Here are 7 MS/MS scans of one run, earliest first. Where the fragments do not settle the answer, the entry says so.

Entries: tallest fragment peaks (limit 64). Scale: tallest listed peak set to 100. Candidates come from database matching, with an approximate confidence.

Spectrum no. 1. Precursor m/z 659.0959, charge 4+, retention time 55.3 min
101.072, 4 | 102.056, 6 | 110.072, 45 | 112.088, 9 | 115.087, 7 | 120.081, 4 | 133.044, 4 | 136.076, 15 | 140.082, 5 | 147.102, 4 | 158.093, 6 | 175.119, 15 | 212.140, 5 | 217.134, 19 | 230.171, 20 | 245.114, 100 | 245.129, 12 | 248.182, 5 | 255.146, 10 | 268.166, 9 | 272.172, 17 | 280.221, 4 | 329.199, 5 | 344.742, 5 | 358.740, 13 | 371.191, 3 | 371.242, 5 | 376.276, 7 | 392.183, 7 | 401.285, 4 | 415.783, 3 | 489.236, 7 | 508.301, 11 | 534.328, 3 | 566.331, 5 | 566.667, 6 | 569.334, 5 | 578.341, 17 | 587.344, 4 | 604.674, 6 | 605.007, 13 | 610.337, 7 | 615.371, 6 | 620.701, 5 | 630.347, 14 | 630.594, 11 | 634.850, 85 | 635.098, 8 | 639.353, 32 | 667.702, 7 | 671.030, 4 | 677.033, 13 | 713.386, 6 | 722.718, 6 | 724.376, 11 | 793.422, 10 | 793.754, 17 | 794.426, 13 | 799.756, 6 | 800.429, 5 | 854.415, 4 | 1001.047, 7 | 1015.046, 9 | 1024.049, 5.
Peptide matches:
1. (+229.16)-K(+229.16)EIQNGTLRES(+79.97)DSEHVPR [0.75]
2. (+229.16)-K(+229.16)EIQNGT(+79.97)LRESDSEHVPR [0.15]
Identified fragments, assuming the first:
101.072, 4 Imm-Q | 102.056, 6 Imm-E | 110.072, 45 Imm-H | 112.088, 9 Imm-R-NH3 | 115.087, 7 unknown | 120.081, 4 unknown | 133.044, 4 unknown | 136.076, 15 unknown | 140.082, 5 unknown | 147.102, 4 unknown | 158.093, 6 y1-NH3 | 175.119, 15 y1 | 212.140, 5 unknown | 217.134, 19 unknown | 230.171, 20 tag ion | 245.114, 100 unknown | 245.129, 12 unknown | 248.182, 5 unknown | 255.146, 10 y2-NH3 | 268.166, 9 unknown | 272.172, 17 y2 | 280.221, 4 unknown | 329.199, 5 unknown | 344.742, 5 unknown | 358.740, 13 b2++ | 371.191, 3 unknown | 371.242, 5 y3 | 376.276, 7 unknown | 392.183, 7 unknown | 401.285, 4 unknown | 415.783, 3 unknown | 489.236, 7 unknown | 508.301, 11 y4 | 534.328, 3 unknown | 566.331, 5 unknown | 566.667, 6 unknown | 569.334, 5 unknown | 578.341, 17 unknown | 587.344, 4 unknown | 604.674, 6 unknown | 605.007, 13 unknown | 610.337, 7 unknown | 615.371, 6 b7++ | 620.701, 5 unknown | 630.347, 14 unknown | 630.594, 11 unknown | 634.850, 85 unknown | 635.098, 8 unknown | 639.353, 32 unknown | 667.702, 7 unknown | 671.030, 4 unknown | 677.033, 13 unknown | 713.386, 6 unknown | 722.718, 6 unknown | 724.376, 11 y6 | 793.422, 10 unknown | 793.754, 17 unknown | 794.426, 13 unknown | 799.756, 6 unknown | 800.429, 5 unknown | 854.415, 4 unknown | 1001.047, 7 unknown | 1015.046, 9 unknown | 1024.049, 5 unknown.

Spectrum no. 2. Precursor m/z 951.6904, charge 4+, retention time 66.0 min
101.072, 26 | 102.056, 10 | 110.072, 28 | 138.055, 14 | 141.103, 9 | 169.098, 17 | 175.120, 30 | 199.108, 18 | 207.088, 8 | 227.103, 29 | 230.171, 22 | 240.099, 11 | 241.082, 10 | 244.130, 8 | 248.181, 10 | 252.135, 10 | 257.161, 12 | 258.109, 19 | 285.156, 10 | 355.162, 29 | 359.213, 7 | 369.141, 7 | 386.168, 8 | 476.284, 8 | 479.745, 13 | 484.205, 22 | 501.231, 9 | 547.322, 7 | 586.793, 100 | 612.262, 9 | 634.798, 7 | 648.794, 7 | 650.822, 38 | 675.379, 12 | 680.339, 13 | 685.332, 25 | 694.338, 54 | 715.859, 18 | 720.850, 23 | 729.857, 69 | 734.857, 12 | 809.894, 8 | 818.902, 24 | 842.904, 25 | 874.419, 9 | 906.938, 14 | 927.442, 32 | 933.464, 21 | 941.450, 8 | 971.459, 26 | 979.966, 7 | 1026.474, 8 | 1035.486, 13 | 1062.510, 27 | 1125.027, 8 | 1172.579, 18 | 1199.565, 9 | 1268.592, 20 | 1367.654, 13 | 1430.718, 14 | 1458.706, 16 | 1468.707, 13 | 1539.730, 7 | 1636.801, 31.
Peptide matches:
1. (+229.16)-EQRGEEVDQSAPEQEQPATVS(+79.97)HEEEQASTIR [0.99]
Identified fragments:
101.072, 26 Imm-Q | 102.056, 10 Imm-E | 110.072, 28 Imm-H | 138.055, 14 unknown | 141.103, 9 AP-CO internal | 169.098, 17 AP internal | 175.120, 30 y1 | 199.108, 18 PE-CO internal | 207.088, 8 unknown | 227.103, 29 PE internal | 230.171, 22 tag ion | 240.099, 11 EQ-H2O internal | 241.082, 10 unknown | 244.130, 8 unknown | 248.181, 10 unknown | 252.135, 10 unknown | 257.161, 12 unknown | 258.109, 19 EQ internal | 285.156, 10 unknown | 355.162, 29 PEQ internal | 359.213, 7 b1 | 369.141, 7 unknown | 386.168, 8 QEQ internal | 476.284, 8 y4 | 479.745, 13 b6++ | 484.205, 22 PEQE internal | 501.231, 9 unknown | 547.322, 7 y5 | 586.793, 100 b8++ | 612.262, 9 PEQEQ internal | 634.798, 7 y11-H3PO4++ | 648.794, 7 unknown | 650.822, 38 b9++ | 675.379, 12 y6 | 680.339, 13 unknown | 685.332, 25 b10-H2O++ | 694.338, 54 b10++ | 715.859, 18 unknown | 720.850, 23 b11-H2O++ | 729.857, 69 b11++ | 734.857, 12 y13-H3PO4++ | 809.894, 8 unknown | 818.902, 24 y15-H3PO4++ | 842.904, 25 b13++ | 874.419, 9 unknown | 906.938, 14 b14++ | 927.442, 32 unknown | 933.464, 21 y8 | 941.450, 8 b6-NH3 | 971.459, 26 b15++ | 979.966, 7 unknown | 1026.474, 8 b16-H2O++ | 1035.486, 13 b16++ | 1062.510, 27 y9 | 1125.027, 8 unknown | 1172.579, 18 b8 | 1199.565, 9 y10 | 1268.592, 20 y11-H3PO4 | 1367.654, 13 y12-H3PO4 | 1430.718, 14 a11 | 1458.706, 16 b11 | 1468.707, 13 y13-H3PO4 | 1539.730, 7 unknown | 1636.801, 31 y15-H3PO4.

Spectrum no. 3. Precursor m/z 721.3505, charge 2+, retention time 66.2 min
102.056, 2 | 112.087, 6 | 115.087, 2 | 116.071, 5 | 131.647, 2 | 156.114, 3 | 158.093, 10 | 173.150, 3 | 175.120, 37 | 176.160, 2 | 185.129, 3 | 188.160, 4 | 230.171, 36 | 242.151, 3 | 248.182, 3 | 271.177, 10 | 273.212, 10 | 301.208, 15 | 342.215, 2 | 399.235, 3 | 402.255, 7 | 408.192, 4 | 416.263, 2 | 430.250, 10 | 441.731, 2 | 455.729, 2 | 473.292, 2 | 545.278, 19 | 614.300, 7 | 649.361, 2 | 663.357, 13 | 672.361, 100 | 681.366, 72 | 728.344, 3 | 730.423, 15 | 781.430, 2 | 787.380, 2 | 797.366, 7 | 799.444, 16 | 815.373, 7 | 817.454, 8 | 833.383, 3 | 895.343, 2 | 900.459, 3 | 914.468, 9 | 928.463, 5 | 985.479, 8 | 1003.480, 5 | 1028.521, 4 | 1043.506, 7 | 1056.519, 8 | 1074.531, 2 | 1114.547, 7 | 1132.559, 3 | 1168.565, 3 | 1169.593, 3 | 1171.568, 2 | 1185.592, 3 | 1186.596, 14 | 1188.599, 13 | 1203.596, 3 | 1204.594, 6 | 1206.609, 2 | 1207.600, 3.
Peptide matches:
1. (+229.16)-AEDS(+79.97)GGSLGALR [0.99]
Identified fragments:
102.056, 2 Imm-E | 112.087, 6 Imm-R-NH3 | 115.087, 2 unknown | 116.071, 5 unknown | 131.647, 2 unknown | 156.114, 3 unknown | 158.093, 10 y1-NH3 | 173.150, 3 unknown | 175.120, 37 y1 | 176.160, 2 unknown | 185.129, 3 AL internal | 188.160, 4 unknown | 230.171, 36 tag ion | 242.151, 3 LGA internal | 248.182, 3 unknown | 271.177, 10 y2-NH3 | 273.212, 10 a1 | 301.208, 15 b1 | 342.215, 2 y3-NH3 | 399.235, 3 y4-NH3 | 402.255, 7 a2 | 408.192, 4 unknown | 416.263, 2 y4 | 430.250, 10 b2 | 441.731, 2 unknown | 455.729, 2 unknown | 473.292, 2 unknown | 545.278, 19 b3 | 614.300, 7 b4-H3PO4 | 649.361, 2 unknown | 663.357, 13 unknown | 672.361, 100 prec-H3PO4++ | 681.366, 72 unknown | 728.344, 3 b6-H3PO4 | 730.423, 15 y8 | 781.430, 2 unknown | 787.380, 2 unknown | 797.366, 7 unknown | 799.444, 16 y9-H3PO4 | 815.373, 7 b7-H3PO4 | 817.454, 8 unknown | 833.383, 3 unknown | 895.343, 2 b7-H2O | 900.459, 3 unknown | 914.468, 9 y10-H3PO4 | 928.463, 5 b8-H3PO4 | 985.479, 8 b9-H3PO4 | 1003.480, 5 unknown | 1028.521, 4 unknown | 1043.506, 7 y11-H3PO4 | 1056.519, 8 b10-H3PO4 | 1074.531, 2 unknown | 1114.547, 7 unknown | 1132.559, 3 unknown | 1168.565, 3 unknown | 1169.593, 3 b11-H3PO4 | 1171.568, 2 unknown | 1185.592, 3 unknown | 1186.596, 14 unknown | 1188.599, 13 unknown | 1203.596, 3 unknown | 1204.594, 6 unknown | 1206.609, 2 unknown | 1207.600, 3 unknown.

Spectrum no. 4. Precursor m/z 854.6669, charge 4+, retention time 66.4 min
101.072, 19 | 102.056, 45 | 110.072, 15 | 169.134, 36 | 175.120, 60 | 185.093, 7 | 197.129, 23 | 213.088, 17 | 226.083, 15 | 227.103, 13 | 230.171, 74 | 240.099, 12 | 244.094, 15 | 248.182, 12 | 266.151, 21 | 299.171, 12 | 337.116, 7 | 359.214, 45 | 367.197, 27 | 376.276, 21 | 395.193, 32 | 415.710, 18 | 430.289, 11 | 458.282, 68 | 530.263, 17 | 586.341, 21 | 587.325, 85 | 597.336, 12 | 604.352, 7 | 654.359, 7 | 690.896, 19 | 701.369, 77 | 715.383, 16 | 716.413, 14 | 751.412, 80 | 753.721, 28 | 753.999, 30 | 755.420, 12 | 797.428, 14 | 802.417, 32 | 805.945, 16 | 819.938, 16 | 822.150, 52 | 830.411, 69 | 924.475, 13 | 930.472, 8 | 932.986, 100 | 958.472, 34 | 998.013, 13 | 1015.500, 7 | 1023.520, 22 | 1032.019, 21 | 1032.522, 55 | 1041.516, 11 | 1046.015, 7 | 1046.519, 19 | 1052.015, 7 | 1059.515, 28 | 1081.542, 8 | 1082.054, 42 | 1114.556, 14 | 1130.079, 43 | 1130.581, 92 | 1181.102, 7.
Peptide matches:
1. (+229.16)-EVENEQTPVS(+79.97)EPEEEK(+229.16)GSQPGPPVER [0.99]
Identified fragments:
101.072, 19 Imm-Q | 102.056, 45 Imm-E | 110.072, 15 unknown | 169.134, 36 PV-CO internal | 175.120, 60 y1 | 185.093, 7 unknown | 197.129, 23 PV internal | 213.088, 17 unknown | 226.083, 15 EN-H2O internal | 227.103, 13 EP internal | 230.171, 74 tag ion | 240.099, 12 unknown | 244.094, 15 EN internal | 248.182, 12 unknown | 266.151, 21 unknown | 299.171, 12 y5++ | 337.116, 7 unknown | 359.214, 45 b1 | 367.197, 27 unknown | 376.276, 21 unknown | 395.193, 32 unknown | 415.710, 18 unknown | 430.289, 11 a2 | 458.282, 68 b2 | 530.263, 17 unknown | 586.341, 21 unknown | 587.325, 85 b3 | 597.336, 12 y5 | 604.352, 7 unknown | 654.359, 7 y6 | 690.896, 19 y11++ | 701.369, 77 b4 | 715.383, 16 unknown | 716.413, 14 unknown | 751.412, 80 y7 | 753.721, 28 unknown | 753.999, 30 unknown | 755.420, 12 y12++ | 797.428, 14 unknown | 802.417, 32 a5 | 805.945, 16 unknown | 819.938, 16 y13++ | 822.150, 52 unknown | 830.411, 69 b5 | 924.475, 13 y15-NH3++ | 930.472, 8 a6 | 932.986, 100 y15++ | 958.472, 34 b6 | 998.013, 13 unknown | 1015.500, 7 unknown | 1023.520, 22 y10 | 1032.019, 21 y17-H3PO4++ | 1032.522, 55 unknown | 1041.516, 11 b7-H2O | 1046.015, 7 unknown | 1046.519, 19 unknown | 1052.015, 7 unknown | 1059.515, 28 b7 | 1081.542, 8 unknown | 1082.054, 42 unknown | 1114.556, 14 unknown | 1130.079, 43 y19-H3PO4++ | 1130.581, 92 y19-H3PO4++ iso1 | 1181.102, 7 unknown.

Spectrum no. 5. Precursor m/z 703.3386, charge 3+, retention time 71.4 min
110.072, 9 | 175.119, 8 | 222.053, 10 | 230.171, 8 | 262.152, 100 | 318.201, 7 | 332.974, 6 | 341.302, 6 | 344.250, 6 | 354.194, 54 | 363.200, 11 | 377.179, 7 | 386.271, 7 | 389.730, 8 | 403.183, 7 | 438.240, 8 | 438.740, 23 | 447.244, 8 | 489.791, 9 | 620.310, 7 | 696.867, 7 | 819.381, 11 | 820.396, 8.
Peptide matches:
1. (+229.16)-RHS(+79.97)DVSLANAELEDSR [0.85]
2. other [0.15]
Identified fragments:
110.072, 9 Imm-H | 175.119, 8 y1 | 222.053, 10 unknown | 230.171, 8 tag ion | 262.152, 100 y2 | 318.201, 7 unknown | 332.974, 6 unknown | 341.302, 6 unknown | 344.250, 6 unknown | 354.194, 54 b4-H3PO4++ | 363.200, 11 unknown | 377.179, 7 y3 | 386.271, 7 b1 | 389.730, 8 unknown | 403.183, 7 b4++ | 438.240, 8 unknown | 438.740, 23 unknown | 447.244, 8 b6-H3PO4++ | 489.791, 9 unknown | 620.310, 7 unknown | 696.867, 7 unknown | 819.381, 11 y7 | 820.396, 8 unknown.

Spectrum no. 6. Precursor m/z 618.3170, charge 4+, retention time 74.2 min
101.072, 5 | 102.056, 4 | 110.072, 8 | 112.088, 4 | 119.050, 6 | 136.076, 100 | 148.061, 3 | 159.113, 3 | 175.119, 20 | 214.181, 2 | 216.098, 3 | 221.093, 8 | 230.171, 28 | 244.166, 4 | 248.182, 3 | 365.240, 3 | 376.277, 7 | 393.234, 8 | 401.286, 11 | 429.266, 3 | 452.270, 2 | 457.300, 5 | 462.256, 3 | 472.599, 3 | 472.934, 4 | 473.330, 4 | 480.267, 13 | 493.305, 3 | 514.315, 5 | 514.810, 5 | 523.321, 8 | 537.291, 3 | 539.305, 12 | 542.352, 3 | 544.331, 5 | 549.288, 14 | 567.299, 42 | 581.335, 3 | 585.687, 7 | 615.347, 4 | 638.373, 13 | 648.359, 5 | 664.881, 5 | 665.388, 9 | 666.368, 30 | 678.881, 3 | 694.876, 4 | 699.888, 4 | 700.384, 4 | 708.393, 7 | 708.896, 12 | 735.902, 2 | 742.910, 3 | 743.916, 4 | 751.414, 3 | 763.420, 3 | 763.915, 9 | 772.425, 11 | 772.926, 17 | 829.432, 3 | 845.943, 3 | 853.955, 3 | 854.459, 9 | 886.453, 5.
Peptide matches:
1. (+229.16)-YSSVYGASVS(+79.97)DEDLK(+229.16)RR [0.95]
Identified fragments:
101.072, 5 unknown | 102.056, 4 Imm-E | 110.072, 8 unknown | 112.088, 4 Imm-R-NH3 | 119.050, 6 unknown | 136.076, 100 Imm-Y | 148.061, 3 unknown | 159.113, 3 unknown | 175.119, 20 y1 | 214.181, 2 unknown | 216.098, 3 GAS internal | 221.093, 8 YG internal | 230.171, 28 tag ion | 244.166, 4 unknown | 248.182, 3 unknown | 365.240, 3 a1 | 376.277, 7 unknown | 393.234, 8 b1 | 401.286, 11 y4++ | 429.266, 3 unknown | 452.270, 2 a2 | 457.300, 5 unknown | 462.256, 3 b2-H2O | 472.599, 3 unknown | 472.934, 4 unknown | 473.330, 4 unknown | 480.267, 13 b2 | 493.305, 3 unknown | 514.315, 5 y6-H2O++ | 514.810, 5 y6-NH3++ | 523.321, 8 y6++ | 537.291, 3 unknown | 539.305, 12 a3 | 542.352, 3 unknown | 544.331, 5 unknown | 549.288, 14 b3-H2O | 567.299, 42 b3 | 581.335, 3 unknown | 585.687, 7 unknown | 615.347, 4 y8-H3PO4++ | 638.373, 13 a4 | 648.359, 5 b4-H2O | 664.881, 5 y9-H3PO4++ | 665.388, 9 unknown | 666.368, 30 b4 | 678.881, 3 unknown | 694.876, 4 unknown | 699.888, 4 unknown | 700.384, 4 unknown | 708.393, 7 y10-H3PO4++ | 708.896, 12 y10-H3PO4++ iso1 | 735.902, 2 unknown | 742.910, 3 unknown | 743.916, 4 y11-H3PO4++ | 751.414, 3 unknown | 763.420, 3 unknown | 763.915, 9 unknown | 772.425, 11 y12-H3PO4++ | 772.926, 17 y12-H3PO4++ iso1 | 829.432, 3 b5 | 845.943, 3 unknown | 853.955, 3 y13-H3PO4++ | 854.459, 9 unknown | 886.453, 5 b6.

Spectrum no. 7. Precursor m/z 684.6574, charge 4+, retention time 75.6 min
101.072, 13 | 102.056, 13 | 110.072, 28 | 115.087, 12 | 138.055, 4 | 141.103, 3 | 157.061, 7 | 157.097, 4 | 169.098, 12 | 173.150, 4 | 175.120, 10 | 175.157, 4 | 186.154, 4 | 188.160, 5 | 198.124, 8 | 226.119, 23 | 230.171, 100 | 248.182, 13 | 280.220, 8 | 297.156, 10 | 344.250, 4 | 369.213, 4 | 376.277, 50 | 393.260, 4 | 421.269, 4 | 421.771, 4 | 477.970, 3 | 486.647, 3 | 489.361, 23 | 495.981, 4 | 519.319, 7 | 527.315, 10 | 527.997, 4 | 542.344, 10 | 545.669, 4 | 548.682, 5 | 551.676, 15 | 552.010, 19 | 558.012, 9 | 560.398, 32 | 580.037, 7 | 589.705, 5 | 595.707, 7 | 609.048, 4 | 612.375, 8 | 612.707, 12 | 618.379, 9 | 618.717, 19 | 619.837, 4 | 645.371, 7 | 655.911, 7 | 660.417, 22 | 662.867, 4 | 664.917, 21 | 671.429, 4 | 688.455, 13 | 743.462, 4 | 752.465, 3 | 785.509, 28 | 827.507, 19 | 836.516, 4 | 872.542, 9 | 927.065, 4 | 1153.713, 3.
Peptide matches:
1. (+229.16)-K(+229.16)QGS(+79.97)TGGK(+229.16)APALSPQALK(+229.16) [0.80]
2. (+229.16)-K(+229.16)QGST(+79.97)GGK(+229.16)APALSPQALK(+229.16) [0.05]
Identified fragments, assuming the first:
101.072, 13 Imm-Q | 102.056, 13 unknown | 110.072, 28 unknown | 115.087, 12 unknown | 138.055, 4 unknown | 141.103, 3 unknown | 157.061, 7 unknown | 157.097, 4 unknown | 169.098, 12 unknown | 173.150, 4 unknown | 175.120, 10 unknown | 175.157, 4 unknown | 186.154, 4 unknown | 188.160, 5 unknown | 198.124, 8 unknown | 226.119, 23 unknown | 230.171, 100 tag ion | 248.182, 13 unknown | 280.220, 8 unknown | 297.156, 10 PQA internal | 344.250, 4 unknown | 369.213, 4 PALS internal | 376.277, 50 y1 | 393.260, 4 y5++ | 421.269, 4 b4-H3PO4++ | 421.771, 4 unknown | 477.970, 3 unknown | 486.647, 3 unknown | 489.361, 23 y2 | 495.981, 4 unknown | 519.319, 7 unknown | 527.315, 10 unknown | 527.997, 4 unknown | 542.344, 10 unknown | 545.669, 4 unknown | 548.682, 5 unknown | 551.676, 15 unknown | 552.010, 19 unknown | 558.012, 9 unknown | 560.398, 32 y3 | 580.037, 7 unknown | 589.705, 5 unknown | 595.707, 7 unknown | 609.048, 4 unknown | 612.375, 8 unknown | 612.707, 12 unknown | 618.379, 9 unknown | 618.717, 19 unknown | 619.837, 4 unknown | 645.371, 7 unknown | 655.911, 7 unknown | 660.417, 22 unknown | 662.867, 4 unknown | 664.917, 21 unknown | 671.429, 4 y4-NH3 | 688.455, 13 y4 | 743.462, 4 unknown | 752.465, 3 unknown | 785.509, 28 y5 | 827.507, 19 unknown | 836.516, 4 unknown | 872.542, 9 y6 | 927.065, 4 b13-H3PO4++ | 1153.713, 3 y9.

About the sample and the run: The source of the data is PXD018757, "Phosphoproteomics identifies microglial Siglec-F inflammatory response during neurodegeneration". The sample was prepared from Mus musculus. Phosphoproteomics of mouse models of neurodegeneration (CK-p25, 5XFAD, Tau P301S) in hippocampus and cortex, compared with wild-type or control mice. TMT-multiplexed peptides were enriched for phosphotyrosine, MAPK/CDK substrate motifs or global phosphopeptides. Peptides were generated by digestion with trypsin. Fragmentation type: HCD.